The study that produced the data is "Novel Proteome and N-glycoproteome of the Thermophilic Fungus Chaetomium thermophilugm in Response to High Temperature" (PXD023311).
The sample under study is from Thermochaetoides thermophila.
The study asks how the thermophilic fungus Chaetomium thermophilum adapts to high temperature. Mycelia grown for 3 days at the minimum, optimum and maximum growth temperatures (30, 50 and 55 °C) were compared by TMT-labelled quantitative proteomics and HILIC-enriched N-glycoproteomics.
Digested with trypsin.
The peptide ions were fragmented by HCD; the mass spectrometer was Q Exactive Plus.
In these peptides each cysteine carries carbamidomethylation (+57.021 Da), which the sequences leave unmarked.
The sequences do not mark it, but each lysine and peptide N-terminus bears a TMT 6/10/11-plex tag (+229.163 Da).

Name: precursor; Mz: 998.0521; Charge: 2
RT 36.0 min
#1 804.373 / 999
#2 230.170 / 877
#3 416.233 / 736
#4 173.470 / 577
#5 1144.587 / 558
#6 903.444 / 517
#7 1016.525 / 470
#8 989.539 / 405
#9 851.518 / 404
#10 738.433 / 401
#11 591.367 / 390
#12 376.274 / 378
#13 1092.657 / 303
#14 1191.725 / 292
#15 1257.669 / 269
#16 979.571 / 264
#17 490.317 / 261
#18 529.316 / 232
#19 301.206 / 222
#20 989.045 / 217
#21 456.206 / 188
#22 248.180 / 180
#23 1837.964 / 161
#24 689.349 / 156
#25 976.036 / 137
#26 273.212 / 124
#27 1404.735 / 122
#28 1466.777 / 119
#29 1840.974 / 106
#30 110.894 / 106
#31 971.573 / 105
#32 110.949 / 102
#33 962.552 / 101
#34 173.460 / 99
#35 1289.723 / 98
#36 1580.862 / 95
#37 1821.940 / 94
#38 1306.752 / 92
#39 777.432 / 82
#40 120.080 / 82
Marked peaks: y1 +K = 376.274; y2 +N = 490.317; y3 +T = 591.367; y4 +F = 738.433; y5 +L = 851.518; y6 +Q = 979.571; y7 +L = 1092.657; y8 +V = 1191.725; y9 +D = 1306.752; y10 +C = 1466.777; b1 +A = 301.206; b2 +D = 416.233; b3 +I = 529.316; b4 +C = 689.349; b5 +D = 804.373; b6 +V = 903.444; b7 +L = 1016.525; b8 +Q = 1144.587; b9 +L = 1257.669; b10 +F = 1404.735; y6-17 = 962.552; y9-17 = 1289.723; a1 = 273.212; prec-18^2+ = 989.045; prec-17^2+ = 989.539; imm(F) = 120.080; cleaved tag = 230.170
What it could be: {"ADICDVLQLFTNK": "almost certain, 99%"}
Mods: only the fixed ones
Chemical formula: C83[13C]8H149N19[15N]2O26S
Calculated mass: 1994.0912 Da
Precursor mass error: -0.8 ppm
Intensity explained: 82%
Bonds covered: 12 of 12
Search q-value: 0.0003
Source protein: Importin N-terminal domain-containing protein (CTHT_0061850, G0SFF4)
Protein's organism: Chaetomium thermophilum
Order not fixed by the main ion series: none